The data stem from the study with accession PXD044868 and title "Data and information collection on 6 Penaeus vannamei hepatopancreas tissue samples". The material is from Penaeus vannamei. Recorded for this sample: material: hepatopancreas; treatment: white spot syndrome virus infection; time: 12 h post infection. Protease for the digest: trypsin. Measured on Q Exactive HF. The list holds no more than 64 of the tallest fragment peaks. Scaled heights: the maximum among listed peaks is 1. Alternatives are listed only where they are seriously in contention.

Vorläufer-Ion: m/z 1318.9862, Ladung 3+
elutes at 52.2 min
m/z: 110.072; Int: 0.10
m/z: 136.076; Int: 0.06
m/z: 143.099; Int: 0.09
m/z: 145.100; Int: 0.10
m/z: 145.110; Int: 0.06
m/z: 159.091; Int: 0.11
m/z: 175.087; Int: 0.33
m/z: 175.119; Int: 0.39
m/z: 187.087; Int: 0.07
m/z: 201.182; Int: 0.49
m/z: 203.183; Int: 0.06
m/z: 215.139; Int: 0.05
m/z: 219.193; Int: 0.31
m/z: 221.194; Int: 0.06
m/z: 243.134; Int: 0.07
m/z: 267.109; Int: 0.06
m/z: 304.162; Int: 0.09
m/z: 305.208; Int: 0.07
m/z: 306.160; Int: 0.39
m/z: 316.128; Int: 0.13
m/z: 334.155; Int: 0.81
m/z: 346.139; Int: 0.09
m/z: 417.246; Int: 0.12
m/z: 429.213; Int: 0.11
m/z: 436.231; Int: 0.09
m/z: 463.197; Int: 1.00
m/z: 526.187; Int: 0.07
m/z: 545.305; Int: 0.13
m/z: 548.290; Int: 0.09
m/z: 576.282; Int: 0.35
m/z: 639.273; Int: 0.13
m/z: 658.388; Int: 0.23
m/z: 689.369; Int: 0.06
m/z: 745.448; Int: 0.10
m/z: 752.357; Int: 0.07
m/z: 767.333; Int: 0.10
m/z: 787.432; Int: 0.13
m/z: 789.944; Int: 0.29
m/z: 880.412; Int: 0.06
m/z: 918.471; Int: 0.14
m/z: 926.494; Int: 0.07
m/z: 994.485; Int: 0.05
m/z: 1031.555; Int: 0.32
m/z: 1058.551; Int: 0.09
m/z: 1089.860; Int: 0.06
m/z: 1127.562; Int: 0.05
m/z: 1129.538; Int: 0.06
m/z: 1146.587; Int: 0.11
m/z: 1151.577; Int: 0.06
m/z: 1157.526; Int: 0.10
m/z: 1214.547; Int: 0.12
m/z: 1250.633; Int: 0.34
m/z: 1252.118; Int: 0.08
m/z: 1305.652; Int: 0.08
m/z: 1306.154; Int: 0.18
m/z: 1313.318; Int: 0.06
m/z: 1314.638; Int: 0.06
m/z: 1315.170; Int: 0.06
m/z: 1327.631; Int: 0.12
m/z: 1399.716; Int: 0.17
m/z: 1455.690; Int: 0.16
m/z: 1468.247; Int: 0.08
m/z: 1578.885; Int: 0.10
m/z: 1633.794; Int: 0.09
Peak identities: 175.119 y1, 304.162 y2, 417.246 y3, 545.305 y4, 658.388 y5, 787.432 y6, 918.471 y7, 1031.555 y8, 1146.587 y9, 1578.885 y10, 789.944 y10^2, 926.494 y13^2, 1058.551 y15^2, 1151.577 y17^2, 1250.633 y19^2, 1399.716 y22^2, 1468.247 y23^2, 1633.794 y26^2, 334.155 b2, 463.197 b3, 576.282 b4, 689.369 b5, 1157.526 b9, 1214.547 b10, 1327.631 b11, 1455.690 b12, 1305.652 y20-H2O^2, 1306.154 y20-NH3^2, 306.160 a2, 548.290 a4, 1129.538 a9, 1313.318 precursor-NH3^3, 215.139 EI-CO internal, 243.134 EI internal, 267.109 EH internal, 316.128 WE internal, 429.213 WEI internal, 436.231 HGIQ internal, 110.072 Imm-H, 136.076 Imm-Y, 159.091 Imm-W
Sequences that fit:
* FWEIISDEHGIQPTGEYTGTDK(itraq8)DLMELQLER (99%)
Mods: an iTRAQ 8-plex tag on K22
Chemical formula: C168[13C]7H268N43[15N]O58S
Calculated mass: 3953.9300 Da
Precursor mass error: +1.7 ppm
Cleavages seen: 22 of 30
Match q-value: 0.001
Residues the ladder does not order: F1-W2, S6-E8, P13-T14, G15-E16, Y17-T18, G19-D21